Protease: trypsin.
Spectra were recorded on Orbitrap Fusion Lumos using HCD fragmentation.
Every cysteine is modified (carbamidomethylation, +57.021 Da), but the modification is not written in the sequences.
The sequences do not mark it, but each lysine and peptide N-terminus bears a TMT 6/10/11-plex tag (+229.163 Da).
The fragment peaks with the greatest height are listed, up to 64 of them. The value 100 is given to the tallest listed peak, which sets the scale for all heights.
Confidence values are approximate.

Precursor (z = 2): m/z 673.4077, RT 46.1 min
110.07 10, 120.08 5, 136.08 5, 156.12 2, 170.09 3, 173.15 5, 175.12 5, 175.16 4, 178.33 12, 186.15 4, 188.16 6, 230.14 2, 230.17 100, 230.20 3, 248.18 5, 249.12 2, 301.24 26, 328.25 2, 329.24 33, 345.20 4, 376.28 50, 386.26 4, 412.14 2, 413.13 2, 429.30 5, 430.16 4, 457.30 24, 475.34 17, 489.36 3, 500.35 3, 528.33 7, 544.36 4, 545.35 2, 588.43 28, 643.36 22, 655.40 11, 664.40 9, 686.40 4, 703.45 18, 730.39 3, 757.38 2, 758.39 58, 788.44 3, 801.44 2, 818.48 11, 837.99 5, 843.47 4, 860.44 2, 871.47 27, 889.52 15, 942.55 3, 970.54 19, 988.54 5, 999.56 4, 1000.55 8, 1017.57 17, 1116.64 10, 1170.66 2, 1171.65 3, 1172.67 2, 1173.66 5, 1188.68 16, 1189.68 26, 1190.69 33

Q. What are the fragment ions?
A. 230.17 cleaved tag, 301.24 a1, 329.24 b1, 376.28 y1, 429.30 a2, 430.16 internal QADD, 457.30 b2, 475.34 y2, 528.33 b3, 588.43 y3, 643.36 b4, 664.40 precursor-H2O++, 703.45 y4, 730.39 a5, 758.39 b5, 818.48 y5, 843.47 a6, 871.47 b6, 889.52 y6, 970.54 b7, 999.56 y7-H2O, 1000.55 y7-NH3, 1017.57 y7

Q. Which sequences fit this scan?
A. VQADDLVK
Match probability: 99%

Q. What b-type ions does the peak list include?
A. b1, b2, b3, b4, b5, b6 and b7.